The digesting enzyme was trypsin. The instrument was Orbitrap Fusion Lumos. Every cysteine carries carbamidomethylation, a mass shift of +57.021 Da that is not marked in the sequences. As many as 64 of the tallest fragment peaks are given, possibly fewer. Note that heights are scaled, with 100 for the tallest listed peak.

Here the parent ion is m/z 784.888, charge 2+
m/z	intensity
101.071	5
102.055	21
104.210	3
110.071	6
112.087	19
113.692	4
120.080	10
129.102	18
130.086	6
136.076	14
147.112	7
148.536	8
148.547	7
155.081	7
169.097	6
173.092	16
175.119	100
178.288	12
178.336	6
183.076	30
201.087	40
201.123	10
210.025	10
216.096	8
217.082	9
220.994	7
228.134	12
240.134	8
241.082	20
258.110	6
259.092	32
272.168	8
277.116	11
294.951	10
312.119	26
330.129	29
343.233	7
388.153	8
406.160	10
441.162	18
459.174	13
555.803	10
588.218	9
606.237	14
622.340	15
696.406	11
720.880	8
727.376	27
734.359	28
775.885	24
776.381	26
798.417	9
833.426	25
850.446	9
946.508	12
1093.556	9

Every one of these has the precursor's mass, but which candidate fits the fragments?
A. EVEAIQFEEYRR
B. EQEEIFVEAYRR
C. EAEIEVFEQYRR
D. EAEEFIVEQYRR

Answer: D
Counting the matched b and y ions gives 1 for A, 2 for B, 4 for C and 8 for D.

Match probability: 0.99
Ions assigned: 175.119: y1 +R, 622.340: y4 +QYR, 850.446: y6 +VE, 555.803: y8(2+) +FI, 201.087: b2 +EA, 330.129: b3 +E, 459.174: b4 +E, 606.237: b5 +F, 734.359: y5-NH3, 833.426: y6-NH3, 946.508: y7-NH3, 183.076: b2-H2O, 312.119: b3-H2O, 441.162: b4-H2O, 102.055: a1, 173.092: a2, 775.885: precursor-H2O(2+), 776.381: precursor-NH3(2+), 241.082: internal EE-H2O, 258.110: internal EQ, 259.092: internal EE, 277.116: internal EF, 406.160: internal EEF, 101.071: imm Q, 112.087: imm R-NH3, 120.080: imm F, 136.076: imm Y